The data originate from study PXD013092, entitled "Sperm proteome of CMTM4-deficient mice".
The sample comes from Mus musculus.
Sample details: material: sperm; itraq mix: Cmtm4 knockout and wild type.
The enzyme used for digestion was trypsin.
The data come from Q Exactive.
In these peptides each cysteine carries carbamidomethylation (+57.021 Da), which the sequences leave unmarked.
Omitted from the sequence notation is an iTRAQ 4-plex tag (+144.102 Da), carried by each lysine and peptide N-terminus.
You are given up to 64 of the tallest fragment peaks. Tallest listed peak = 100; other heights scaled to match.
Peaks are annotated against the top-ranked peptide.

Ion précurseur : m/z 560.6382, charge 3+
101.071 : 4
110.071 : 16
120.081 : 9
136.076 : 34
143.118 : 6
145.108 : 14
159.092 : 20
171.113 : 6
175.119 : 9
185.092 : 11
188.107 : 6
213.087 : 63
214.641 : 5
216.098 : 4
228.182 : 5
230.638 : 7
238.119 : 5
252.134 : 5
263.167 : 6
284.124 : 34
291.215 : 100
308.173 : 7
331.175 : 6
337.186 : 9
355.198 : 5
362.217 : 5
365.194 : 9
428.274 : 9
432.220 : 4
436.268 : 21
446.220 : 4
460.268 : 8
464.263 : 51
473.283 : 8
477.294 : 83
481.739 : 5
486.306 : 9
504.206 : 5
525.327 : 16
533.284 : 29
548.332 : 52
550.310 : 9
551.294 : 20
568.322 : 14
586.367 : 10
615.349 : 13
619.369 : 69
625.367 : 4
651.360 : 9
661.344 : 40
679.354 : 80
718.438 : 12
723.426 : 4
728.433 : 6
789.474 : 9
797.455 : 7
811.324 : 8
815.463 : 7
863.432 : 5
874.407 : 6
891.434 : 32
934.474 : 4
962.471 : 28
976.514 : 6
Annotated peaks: Q immonium at 101.07 | Y immonium at 136.08 | int(AV-CO) at 143.12 | tag ion at 145.11 | W immonium at 159.09 | int(AV) at 171.11 | int(PD-CO) at 185.09 | int(PD) at 213.09 | int(SQ) at 216.10 | y2-NH3^2+ at 230.64 | int(PDA) at 284.12 | y1 at 291.22 | b1 at 308.17 | b2 at 365.19 | a3 at 436.27 | y2-NH3 at 460.27 | b3 at 464.26 | y2 at 477.29 | b4-H2O at 533.28 | y3 at 548.33 | b4 at 551.29 | y4 at 619.37 | a5 at 651.36 | b5-H2O at 661.34 | b5 at 679.35 | y5 at 718.44 | y6 at 789.47 | b7-NH3 at 874.41 | b7 at 891.43 | a8 at 934.47 | b8 at 962.47
Peptide: YGVSQPDAVAAWK
Posterior probability: 99%
Precursor error: +0.3 ppm | Explained intensity: 78% | Cleavages seen: 11 of 12 | Species: Mus musculus | Neutral mass: 1678.893 Da